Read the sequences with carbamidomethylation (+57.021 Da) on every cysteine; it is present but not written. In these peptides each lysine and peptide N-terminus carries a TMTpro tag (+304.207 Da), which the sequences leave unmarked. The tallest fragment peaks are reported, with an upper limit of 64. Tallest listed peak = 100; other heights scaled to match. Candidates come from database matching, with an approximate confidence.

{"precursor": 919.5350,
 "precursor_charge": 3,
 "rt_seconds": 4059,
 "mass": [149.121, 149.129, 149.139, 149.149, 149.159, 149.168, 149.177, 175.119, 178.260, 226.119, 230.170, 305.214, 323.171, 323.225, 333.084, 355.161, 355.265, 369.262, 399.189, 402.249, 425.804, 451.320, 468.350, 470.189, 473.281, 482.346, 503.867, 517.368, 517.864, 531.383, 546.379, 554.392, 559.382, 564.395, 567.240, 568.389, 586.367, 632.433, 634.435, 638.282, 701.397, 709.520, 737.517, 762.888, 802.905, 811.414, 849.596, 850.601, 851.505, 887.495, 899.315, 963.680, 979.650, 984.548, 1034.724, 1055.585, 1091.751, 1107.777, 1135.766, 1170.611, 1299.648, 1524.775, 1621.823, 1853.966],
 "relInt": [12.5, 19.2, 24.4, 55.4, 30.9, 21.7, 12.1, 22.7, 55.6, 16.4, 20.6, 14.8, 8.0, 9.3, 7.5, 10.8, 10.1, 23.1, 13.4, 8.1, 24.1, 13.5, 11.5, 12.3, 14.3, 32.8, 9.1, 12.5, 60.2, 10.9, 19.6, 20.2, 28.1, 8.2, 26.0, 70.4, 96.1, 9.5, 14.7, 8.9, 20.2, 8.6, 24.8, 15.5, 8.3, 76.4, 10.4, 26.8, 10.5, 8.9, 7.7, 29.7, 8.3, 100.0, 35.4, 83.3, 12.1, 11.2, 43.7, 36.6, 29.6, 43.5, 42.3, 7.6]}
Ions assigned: 175.119: y1 +R | 402.249: y3 +NI | 473.281: y4 +A | 586.367: y5 +I | 701.397: y6 +D | 887.495: y8 +SV | 984.548: y9 +P | 1055.585: y10 +A | 1170.611: y11 +D | 1299.648: y12 +E | 1524.775: y14 +PQ | 762.888: y14^2 | 1621.823: y15 +P | 811.414: y15^2 | 737.517: b1 +K | 369.262: b1^2 | 850.601: b2 +I | 425.804: b2^2 | 963.680: b3 +L | 482.346: b3^2 | 1034.724: b4 +A | 517.864: b4^2 | 1135.766: b5 +T | 568.389: b5^2 | 851.505: b10^2 | 802.905: y15-NH3^2 | 559.382: b5-H2O^2 | 709.520: a1 | 1107.777: a5 | 226.119: internal PQ | 323.171: internal PPQ | 355.161: internal PQE | 399.189: internal PSVD | 470.189: internal PQED | 567.240: internal PPQED | 638.282: internal PPQEDA | 305.214: cleaved tag
Possible peptides:
- KILATPPQEDAPSVDIANIR (confidence 0.99)
Modifications: only the fixed ones
Calculated monoisotopic mass: 2755.5729 Da
Precursor error: +3.7 ppm
Bond coverage: 16 of 19
Precursor neutral mass: 2755.583 Da
Order taken from the database: P7-Q8, S13-V14, N18-I19

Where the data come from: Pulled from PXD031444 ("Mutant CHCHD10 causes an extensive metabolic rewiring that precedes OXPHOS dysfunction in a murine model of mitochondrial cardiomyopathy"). The material is from Mus musculus. The sample: material: heart. The enzyme used for digestion was trypsin. Spectra were acquired by HCD fragmentation; the instrument was Orbitrap Fusion Lumos.